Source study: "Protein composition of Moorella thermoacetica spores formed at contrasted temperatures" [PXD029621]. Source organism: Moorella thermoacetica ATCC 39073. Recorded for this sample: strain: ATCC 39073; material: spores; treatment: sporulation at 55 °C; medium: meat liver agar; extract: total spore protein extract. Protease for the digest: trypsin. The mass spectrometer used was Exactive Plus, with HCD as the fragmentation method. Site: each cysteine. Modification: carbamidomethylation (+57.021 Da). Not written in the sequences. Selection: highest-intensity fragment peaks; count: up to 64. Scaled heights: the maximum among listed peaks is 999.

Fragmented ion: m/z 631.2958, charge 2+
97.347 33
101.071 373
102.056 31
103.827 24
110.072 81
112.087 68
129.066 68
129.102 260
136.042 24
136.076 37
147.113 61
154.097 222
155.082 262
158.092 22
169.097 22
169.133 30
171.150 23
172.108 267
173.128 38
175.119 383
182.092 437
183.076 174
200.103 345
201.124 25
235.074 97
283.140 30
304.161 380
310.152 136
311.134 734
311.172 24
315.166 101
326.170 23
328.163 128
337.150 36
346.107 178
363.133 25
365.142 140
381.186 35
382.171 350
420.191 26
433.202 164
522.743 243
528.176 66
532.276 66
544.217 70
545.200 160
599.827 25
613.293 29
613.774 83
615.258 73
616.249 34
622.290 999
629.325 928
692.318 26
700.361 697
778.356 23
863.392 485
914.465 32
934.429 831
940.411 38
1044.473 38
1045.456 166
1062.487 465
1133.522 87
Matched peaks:
175.119  y_1
304.161  y_2
433.202  y_3
532.276  y_4
629.325  y_5
315.166  y_5++
700.361  y_6
863.392  y_7
934.429  y_8
1062.487  y_9
1133.522  y_10
200.103  b_2
328.163  b_3
158.092  y_1-NH3
1044.473  y_9-H2O
1045.456  y_9-NH3
522.743  y_9-H2O++
182.092  b_2-H2O
183.076  b_2-NH3
310.152  b_3-H2O
311.134  b_3-NH3
381.186  b_4-H2O
382.171  b_4-NH3
544.217  b_5-H2O
545.200  b_5-NH3
615.258  b_6-H2O
940.411  b_9-H2O
101.071  a_1
172.108  a_2
622.290  parent-H2O++
169.097  internal-AP
235.074  internal-AM(+31.99)
326.170  internal-PVE
363.133  internal-QAM(+31.99)
102.056  immonium E
112.087  immonium R-NH3
Match: QAQAM(+31.99)APVEER - strong, 90%
Mods: dioxidation on M5
Formula: C50H84N16O20S
Monoisotopic mass: 1260.5768 Da
Share of listed intensity explained: 83%
Bond coverage: 10 of 10
Residues the ladder does not order: none